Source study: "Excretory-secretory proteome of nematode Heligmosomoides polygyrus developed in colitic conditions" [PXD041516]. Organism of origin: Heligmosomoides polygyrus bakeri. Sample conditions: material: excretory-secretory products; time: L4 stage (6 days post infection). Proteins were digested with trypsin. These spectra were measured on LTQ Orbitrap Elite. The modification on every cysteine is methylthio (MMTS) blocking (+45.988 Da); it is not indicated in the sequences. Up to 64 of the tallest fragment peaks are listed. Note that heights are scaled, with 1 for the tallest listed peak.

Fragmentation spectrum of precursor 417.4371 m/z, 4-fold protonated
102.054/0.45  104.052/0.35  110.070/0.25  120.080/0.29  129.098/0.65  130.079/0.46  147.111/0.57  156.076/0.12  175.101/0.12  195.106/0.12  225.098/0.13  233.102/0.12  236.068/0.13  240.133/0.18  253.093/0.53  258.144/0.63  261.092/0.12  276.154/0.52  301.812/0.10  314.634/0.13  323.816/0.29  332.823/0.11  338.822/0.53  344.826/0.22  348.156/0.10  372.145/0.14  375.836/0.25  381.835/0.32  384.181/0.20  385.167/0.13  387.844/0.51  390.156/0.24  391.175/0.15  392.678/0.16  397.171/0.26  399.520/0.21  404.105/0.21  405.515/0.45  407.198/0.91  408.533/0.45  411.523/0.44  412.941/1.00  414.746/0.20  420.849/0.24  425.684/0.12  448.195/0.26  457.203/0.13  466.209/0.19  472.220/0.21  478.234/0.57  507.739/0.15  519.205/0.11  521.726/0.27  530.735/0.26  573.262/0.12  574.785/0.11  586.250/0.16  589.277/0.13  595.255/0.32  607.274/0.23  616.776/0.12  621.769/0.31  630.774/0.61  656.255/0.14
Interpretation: DHHEHKFEEAMEK
Confidence: confident, 99%
Mods: none
Precursor mass error: -0.8 ppm
Matched intensity: 56%
Cleavages seen: 11 of 12
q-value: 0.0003
Protein: F-BAR domain-containing protein (HPBE_LOCUS9834, A0A3P7ZEG5)
Neutral mass: 1665.719 Da
Order taken from the database: D1-H2
Annotated peaks:
E immonium 102.054
M immonium 104.052
H immonium 110.070
F immonium 120.080
y_1 147.111
a_2 225.098
b_2 253.093
y_2-18 258.144
int(ME) 261.092
y_2 276.154
b_3-18 372.145
b_3 390.156
b_6^2 392.678
b_9^3 397.171
y_3 407.198
parent-18^4 412.941
b_10^3 420.849
b_7-18^2 457.203
b_7^2 466.209
y_11^3 472.220
y_4 478.234
b_8-18^2 521.726
b_8^2 530.735
y_9^2 574.785
b_9-18^2 586.250
b_9^2 595.255
y_5 607.274
b_10-18^2 621.769
b_10^2 630.774
b_5 656.255